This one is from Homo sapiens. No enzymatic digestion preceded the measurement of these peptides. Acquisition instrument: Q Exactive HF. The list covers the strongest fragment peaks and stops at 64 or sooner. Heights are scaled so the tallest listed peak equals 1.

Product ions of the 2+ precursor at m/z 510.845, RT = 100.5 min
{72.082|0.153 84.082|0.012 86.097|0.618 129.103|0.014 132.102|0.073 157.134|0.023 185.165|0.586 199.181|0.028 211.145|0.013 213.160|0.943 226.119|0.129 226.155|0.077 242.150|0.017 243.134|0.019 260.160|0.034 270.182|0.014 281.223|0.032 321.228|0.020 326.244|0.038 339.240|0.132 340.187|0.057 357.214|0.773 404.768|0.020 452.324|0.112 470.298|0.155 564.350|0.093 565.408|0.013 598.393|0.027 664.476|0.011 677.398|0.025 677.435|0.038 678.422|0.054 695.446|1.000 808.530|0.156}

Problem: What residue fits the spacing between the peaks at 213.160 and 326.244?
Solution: Gap: 113.084 | Match: leucine or isoleucine (L/I) | Residue mass: 113.084

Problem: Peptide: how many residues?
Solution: 9 residues in total.

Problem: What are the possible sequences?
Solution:
1) VLIPKLPQL (0.99)

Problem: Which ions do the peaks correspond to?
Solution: {"132.102": "y1 +L", "260.160": "y2 +Q", "357.214": "y3 +P", "470.298": "y4 +L", "598.393": "y5 +K", "695.446": "y6 +P", "808.530": "y7 +I", "404.768": "y7++", "213.160": "b2 +VL", "326.244": "b3 +I", "664.476": "b6 +PKL", "242.150": "y2-H2O", "243.134": "y2-NH3", "340.187": "y3-NH3", "678.422": "y6-NH3", "185.165": "a2", "211.145": "int. IP", "226.119": "int. PQ", "226.155": "int. PK", "339.240": "int. IPK", "452.324": "int. LIPK", "564.350": "int. PKLPQ", "72.082": "imm V", "84.082": "imm K-NH3", "86.097": "imm L/I"}